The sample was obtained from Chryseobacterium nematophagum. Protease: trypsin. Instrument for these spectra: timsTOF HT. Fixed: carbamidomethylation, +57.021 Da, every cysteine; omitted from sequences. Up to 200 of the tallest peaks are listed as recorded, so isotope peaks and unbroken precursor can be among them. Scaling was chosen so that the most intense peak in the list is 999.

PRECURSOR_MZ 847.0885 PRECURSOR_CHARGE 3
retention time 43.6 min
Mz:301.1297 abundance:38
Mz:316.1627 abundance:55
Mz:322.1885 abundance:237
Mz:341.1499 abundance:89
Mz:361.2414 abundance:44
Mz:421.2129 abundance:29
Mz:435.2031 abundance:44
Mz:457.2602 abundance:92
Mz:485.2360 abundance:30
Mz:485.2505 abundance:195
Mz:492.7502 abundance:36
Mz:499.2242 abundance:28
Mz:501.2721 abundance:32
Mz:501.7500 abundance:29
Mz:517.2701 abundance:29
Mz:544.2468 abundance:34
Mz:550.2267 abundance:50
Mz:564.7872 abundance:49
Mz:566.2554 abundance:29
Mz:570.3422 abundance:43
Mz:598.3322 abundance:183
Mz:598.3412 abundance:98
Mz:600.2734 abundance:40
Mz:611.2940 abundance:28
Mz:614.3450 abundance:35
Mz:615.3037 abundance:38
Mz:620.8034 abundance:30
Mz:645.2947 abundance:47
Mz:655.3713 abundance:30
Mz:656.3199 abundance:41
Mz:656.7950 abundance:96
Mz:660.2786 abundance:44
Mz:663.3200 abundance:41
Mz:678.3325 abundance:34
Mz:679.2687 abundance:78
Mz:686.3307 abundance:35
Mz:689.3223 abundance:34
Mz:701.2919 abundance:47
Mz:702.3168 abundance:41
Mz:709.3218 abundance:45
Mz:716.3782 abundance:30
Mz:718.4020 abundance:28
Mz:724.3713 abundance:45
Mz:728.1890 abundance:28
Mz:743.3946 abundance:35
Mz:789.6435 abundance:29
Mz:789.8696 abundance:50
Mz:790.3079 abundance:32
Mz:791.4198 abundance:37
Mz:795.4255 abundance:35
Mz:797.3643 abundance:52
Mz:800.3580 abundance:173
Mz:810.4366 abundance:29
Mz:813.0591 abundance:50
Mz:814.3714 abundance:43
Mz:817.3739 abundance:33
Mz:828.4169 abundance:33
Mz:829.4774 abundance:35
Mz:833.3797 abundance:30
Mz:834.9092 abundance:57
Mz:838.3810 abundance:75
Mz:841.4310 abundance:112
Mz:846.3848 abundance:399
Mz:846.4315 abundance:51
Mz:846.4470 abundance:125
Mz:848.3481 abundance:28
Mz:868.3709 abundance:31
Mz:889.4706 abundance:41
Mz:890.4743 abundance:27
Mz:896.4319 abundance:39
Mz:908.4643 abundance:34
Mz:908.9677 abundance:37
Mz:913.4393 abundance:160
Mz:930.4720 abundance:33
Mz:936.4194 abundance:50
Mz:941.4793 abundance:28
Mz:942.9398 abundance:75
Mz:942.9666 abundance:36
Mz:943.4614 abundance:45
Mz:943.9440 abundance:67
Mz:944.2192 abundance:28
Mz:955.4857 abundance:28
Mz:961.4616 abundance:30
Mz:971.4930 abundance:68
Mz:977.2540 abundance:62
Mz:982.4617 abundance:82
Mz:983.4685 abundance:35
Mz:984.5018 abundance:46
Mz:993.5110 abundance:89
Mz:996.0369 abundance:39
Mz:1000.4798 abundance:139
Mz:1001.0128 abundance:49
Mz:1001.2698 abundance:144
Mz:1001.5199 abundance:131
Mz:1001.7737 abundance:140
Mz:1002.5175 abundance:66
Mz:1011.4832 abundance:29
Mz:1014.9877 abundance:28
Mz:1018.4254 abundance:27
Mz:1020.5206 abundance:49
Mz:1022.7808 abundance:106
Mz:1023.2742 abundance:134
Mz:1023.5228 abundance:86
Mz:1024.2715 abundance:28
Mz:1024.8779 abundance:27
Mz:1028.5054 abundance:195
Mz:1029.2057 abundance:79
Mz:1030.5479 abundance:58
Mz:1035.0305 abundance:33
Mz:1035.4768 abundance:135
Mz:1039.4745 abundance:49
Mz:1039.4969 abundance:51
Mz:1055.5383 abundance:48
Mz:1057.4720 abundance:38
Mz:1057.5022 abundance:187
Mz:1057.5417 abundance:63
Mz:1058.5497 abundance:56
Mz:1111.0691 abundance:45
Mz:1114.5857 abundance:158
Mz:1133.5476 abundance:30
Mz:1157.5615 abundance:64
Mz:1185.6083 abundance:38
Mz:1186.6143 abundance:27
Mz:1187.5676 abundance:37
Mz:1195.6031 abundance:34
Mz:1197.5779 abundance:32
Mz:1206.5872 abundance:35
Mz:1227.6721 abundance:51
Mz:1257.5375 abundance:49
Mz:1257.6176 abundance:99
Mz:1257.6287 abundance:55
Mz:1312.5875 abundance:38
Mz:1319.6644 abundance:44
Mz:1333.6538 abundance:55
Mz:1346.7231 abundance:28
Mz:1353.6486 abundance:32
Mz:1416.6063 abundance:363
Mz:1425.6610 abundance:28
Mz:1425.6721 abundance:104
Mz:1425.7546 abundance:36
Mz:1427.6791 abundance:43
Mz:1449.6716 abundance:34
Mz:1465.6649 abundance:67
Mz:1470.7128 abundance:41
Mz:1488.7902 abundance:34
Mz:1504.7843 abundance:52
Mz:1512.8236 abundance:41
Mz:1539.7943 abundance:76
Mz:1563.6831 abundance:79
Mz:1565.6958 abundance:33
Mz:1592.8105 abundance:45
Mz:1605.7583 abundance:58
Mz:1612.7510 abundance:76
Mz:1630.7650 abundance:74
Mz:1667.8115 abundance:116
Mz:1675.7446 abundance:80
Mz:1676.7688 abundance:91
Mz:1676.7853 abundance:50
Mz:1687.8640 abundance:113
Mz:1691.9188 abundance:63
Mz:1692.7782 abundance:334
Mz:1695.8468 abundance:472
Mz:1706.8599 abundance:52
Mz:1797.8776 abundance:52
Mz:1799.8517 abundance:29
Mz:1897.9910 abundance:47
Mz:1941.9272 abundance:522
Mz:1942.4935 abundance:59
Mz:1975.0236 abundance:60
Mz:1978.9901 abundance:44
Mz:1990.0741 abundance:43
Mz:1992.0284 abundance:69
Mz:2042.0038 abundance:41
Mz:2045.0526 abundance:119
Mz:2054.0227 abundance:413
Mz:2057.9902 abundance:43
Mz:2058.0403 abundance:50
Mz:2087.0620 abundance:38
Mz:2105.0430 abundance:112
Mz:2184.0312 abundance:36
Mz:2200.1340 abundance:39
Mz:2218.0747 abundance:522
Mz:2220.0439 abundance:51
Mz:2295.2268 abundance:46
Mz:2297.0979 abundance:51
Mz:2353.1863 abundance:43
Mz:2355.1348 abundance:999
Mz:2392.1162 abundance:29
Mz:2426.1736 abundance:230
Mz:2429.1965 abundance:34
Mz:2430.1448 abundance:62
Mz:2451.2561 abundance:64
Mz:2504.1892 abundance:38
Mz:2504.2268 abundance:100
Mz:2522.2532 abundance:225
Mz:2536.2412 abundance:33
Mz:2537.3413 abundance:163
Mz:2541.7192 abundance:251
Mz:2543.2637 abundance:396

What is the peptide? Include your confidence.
{"LAHYIGSTSALLNYVEKEDCQK": 0.99}

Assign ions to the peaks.
| m/z | ion |
|---|---|
| 322.1885 | b3+ |
| 435.2031 | y3+ |
| 457.2602 | a4+ |
| 485.2505 | b4+ |
| 550.2267 | y4+ |
| 570.3422 | a5+ |
| 598.3322 | b5+ |
| 614.3450 | b12++ |
| 656.7950 | y10++ |
| 679.2687 | y5+ |
| 724.3713 | b7-H2O+ |
| 841.4310 | precursor-NH3+++ |
| 930.4720 | b9+ |
| 936.4194 | y7+ |
| 942.9398 | y16++ |
| 1001.5199 | b10+ |
| 1002.5175 | b10+ 13C |
| 1035.4768 | y8+ |
| 1114.5857 | b11+ |
| 1227.6721 | b12+ |
| 1312.5875 | y10+ |
| 1425.6721 | y11+ |
| 1504.7843 | b14+ |
| 1797.8776 | y15+ |
| 1941.9272 | y17+ |
| 2087.0620 | b19-H2O+ |
| 2105.0430 | b19+ |
| 2218.0747 | y19+ |
| 2355.1348 | y20+ |
| 2426.1736 | y21+ |

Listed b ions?
b3, b4, b5, b9, b10, b11, b12, b14 and b19.

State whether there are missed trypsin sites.
The chain stayed uncut after K17, which makes 1.